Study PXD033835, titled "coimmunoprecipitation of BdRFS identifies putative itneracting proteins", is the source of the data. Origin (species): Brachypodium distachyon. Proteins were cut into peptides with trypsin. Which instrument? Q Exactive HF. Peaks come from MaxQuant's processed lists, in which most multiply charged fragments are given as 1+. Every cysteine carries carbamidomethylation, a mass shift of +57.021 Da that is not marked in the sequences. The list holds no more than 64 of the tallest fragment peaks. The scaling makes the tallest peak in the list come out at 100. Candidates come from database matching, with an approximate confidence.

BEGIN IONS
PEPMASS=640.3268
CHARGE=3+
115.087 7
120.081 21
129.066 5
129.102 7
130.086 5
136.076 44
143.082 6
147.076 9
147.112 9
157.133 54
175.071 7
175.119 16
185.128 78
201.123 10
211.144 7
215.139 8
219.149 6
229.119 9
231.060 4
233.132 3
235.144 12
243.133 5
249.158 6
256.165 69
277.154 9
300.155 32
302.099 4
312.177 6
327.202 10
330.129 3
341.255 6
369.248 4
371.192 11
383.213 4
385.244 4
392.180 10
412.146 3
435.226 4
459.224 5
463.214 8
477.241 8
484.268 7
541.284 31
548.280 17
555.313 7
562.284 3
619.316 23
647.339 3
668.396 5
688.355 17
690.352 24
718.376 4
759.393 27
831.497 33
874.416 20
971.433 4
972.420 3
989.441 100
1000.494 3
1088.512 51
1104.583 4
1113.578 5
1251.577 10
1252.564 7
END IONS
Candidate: LAALADLYVN[Deamidated]DAFGTAHR
Certainty: high, 99%
Modifications: deamidation on N10 | Monoisotopic mass: 1917.9585 Da | Error: +0.0 ppm | Share of listed intensity explained: 74% | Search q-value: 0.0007 | Protein match: Phosphoglycerate kinase (LOC100831948, I1HI25) | Position in protein: 211-228 | Organism: Brachypodium distachyon | Precursor neutral mass: 1917.959 Da | Order not fixed by the main ion series: L1-A2, A5-D6
What each peak is:
ion	m/z
y1+	175.119
y2+	312.177
y3+	383.213
y4+	484.268
y5+	541.284
y6+	688.355
y7+	759.393
y8+	874.416
y9+	989.441
y10+	1088.512
y11+	1251.577
b2+	185.128
b3+	256.165
b4+	369.248
b6+	555.313
b7+	668.396
y7-H2O++	371.192
y9-H2O+	971.433
y9-NH3+	972.420
a2+	157.133
a4+	341.255
internal AA-CO	115.087
internal AA	143.082
internal DL-CO	201.123
internal DL	229.119
internal N[Deamidated]D	231.060
internal LY-CO	249.158
internal LY	277.154
internal LAD	300.155
internal N[Deamidated]DA	302.099
internal AALA	327.202
internal VN[Deamidated]D	330.129
internal DLY	392.180
immonium F	120.081
immonium Y	136.076